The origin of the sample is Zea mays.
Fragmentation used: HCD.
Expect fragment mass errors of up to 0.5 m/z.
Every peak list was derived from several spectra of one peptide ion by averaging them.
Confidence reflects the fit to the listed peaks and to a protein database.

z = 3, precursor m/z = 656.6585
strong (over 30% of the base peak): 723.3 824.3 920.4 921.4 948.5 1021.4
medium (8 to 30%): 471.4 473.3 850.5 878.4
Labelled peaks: [(723.3, "y6+"), (824.3, "y7+"), (948.5, "b8+")]
Top hit: VTERPFFAPVTNGDFDR
Conf.: 0.60